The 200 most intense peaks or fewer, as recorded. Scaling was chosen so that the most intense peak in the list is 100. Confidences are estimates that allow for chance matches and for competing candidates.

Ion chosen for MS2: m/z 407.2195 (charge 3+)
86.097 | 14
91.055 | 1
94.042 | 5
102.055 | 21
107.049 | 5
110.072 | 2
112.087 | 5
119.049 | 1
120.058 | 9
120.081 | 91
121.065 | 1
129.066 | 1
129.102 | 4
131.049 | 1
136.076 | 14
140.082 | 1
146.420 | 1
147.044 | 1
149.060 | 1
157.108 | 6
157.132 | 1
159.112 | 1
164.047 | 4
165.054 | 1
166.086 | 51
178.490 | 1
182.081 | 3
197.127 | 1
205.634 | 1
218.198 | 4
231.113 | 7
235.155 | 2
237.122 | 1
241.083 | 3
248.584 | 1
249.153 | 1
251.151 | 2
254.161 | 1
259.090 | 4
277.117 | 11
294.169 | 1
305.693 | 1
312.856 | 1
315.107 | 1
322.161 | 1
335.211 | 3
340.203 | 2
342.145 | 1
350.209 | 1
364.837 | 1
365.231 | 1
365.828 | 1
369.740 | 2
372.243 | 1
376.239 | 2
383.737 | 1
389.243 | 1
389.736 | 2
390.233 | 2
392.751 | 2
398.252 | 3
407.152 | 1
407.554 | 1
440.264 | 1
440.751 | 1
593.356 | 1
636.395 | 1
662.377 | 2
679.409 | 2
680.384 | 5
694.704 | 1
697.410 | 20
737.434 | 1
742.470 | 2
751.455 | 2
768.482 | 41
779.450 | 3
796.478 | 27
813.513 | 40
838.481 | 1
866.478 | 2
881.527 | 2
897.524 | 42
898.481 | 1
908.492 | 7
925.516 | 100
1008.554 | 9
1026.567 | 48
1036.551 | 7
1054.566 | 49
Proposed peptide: RPRSISVEEF
How sure: 99%
Mods: none | Mass error: +0.8 ppm | Explained intensity: 77% | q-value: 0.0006 | Taxon: Homo sapiens | Stretches of unproven order: R1-P2
Ion assignments:
mz,ion
86.097,imm(L/I)
102.055,imm(E)
112.087,imm(R-NH3)
120.081,imm(F)
166.086,y1
205.634,b3^2
241.083,EE-H2O internal
249.153,b4^2
254.161,b2
259.090,EE internal
277.117,y2-H2O
305.693,b5^2
340.203,b6-H2O^2
389.736,b7-H2O^2
390.233,b7-NH3^2
593.356,b5-NH3
680.384,b6-NH3
697.410,b6
768.482,a7
779.450,b7-NH3
796.478,b7
897.524,a8
908.492,b8-NH3
925.516,b8
1026.567,a9
1036.551,b9-H2O
1054.566,b9

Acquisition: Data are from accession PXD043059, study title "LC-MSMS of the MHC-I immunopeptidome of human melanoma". Sampled organism(s): Homo sapiens. Experimental condition: extract: MHC class I immunoprecipitated peptides. The peptides under study were measured in the absence of a protease digestion step. These spectra were measured on orbitrap.